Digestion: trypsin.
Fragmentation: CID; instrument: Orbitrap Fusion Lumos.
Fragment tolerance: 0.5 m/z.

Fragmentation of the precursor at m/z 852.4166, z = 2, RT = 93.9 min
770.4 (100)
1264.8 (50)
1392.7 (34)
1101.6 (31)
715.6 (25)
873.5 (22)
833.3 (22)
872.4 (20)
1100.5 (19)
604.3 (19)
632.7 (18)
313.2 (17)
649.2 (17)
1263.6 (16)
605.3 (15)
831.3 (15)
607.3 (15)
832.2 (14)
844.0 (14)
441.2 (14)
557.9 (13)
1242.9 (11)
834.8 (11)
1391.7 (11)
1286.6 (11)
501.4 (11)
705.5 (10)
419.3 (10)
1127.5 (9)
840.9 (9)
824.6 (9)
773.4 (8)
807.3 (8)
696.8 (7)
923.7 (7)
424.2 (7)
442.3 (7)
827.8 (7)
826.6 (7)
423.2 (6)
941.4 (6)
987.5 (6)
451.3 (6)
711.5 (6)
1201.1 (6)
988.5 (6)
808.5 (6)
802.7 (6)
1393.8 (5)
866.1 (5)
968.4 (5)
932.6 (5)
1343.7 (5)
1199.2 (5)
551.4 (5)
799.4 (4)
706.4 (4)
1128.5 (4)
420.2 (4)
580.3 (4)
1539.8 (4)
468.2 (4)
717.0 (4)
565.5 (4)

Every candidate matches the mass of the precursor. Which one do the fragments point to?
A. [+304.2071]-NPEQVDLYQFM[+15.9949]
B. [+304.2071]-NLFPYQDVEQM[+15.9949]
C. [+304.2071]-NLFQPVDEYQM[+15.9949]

It is A, [+304.2071]-NPEQVDLYQFM[+15.9949].

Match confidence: 99%
Peak labels: 313.2 [y2]; 419.3 [b1]; 423.2 [y3-H2O]; 424.2 [y3-NH3]; 441.2 [y3]; 604.3 [y4]; 773.4 [b4]; 872.4 [b5]; 987.5 [b6]; 1100.5 [b7]; 1263.6 [b8]; 1391.7 [b9]